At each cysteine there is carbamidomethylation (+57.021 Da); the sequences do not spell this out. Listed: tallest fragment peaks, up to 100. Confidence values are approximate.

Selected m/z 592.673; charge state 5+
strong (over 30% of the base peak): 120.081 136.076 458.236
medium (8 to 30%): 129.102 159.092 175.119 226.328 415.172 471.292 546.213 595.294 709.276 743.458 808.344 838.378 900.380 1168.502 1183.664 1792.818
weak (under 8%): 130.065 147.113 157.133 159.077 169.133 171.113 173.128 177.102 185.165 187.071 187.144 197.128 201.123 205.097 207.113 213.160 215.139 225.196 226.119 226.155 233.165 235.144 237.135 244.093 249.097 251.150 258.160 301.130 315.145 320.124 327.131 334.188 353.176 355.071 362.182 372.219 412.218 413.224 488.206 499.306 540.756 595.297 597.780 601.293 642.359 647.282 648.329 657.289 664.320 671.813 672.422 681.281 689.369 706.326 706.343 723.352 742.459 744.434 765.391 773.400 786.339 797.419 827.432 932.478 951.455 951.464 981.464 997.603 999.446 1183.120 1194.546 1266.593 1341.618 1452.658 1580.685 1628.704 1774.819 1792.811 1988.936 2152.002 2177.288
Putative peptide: NYHMYVYPVHWQFNELDQHPADR
Assignment confidence: secure, 99%
Intensity explained: 58%; Bonds covered: 15 of 22; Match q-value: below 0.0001; Species: Rattus norvegicus; Precursor neutral mass: 2958.329 Da; Order taken from the database: N1-H3, P8-V9, H10-Q12, P20-D22
Fragment assignments: 175.119 [y(1)], 458.236 [y(4)], 595.294 [y(5)], 723.352 [y(6)], 362.182 [y(6)(2+)], 838.378 [y(7)], 951.464 [y(8)], 540.756 [y(9)(2+)], 1194.546 [y(10)], 597.780 [y(10)(2+)], 1341.618 [y(11)], 1792.818 [y(14)], 1988.936 [y(16)], 2152.002 [y(17)], 415.172 [b(3)], 546.213 [b(4)], 709.276 [b(5)], 808.344 [b(6)], 706.326 [y(6)-NH3], 353.176 [y(6)-H2O(2+)], 1452.658 [y(12)-NH3], 1774.819 [y(14)-H2O], 681.281 [a(5)], 159.077 [internal AD-CO], 169.133 [internal PV-CO], 187.071 [internal AD], 197.128 [internal PV], 237.135 [internal VH], 244.093 [internal NE], 301.130 [internal YH], 315.145 [internal WQ], 334.188 [internal PVH], 648.329 [internal PVHWQ], 120.081 [imm. F], 136.076 [imm. Y], 159.092 [imm. W]

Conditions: Biological source: Rattus norvegicus. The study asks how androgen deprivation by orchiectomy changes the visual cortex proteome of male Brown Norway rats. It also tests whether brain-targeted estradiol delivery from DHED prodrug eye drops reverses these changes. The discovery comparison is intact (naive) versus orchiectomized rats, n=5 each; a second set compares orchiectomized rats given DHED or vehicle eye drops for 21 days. Experimental condition: strain: Brown Norway; material: visual cortex; treatment: orchiectomy. Cleavage enzyme: trypsin. The measurements were made on Orbitrap Exploris 480.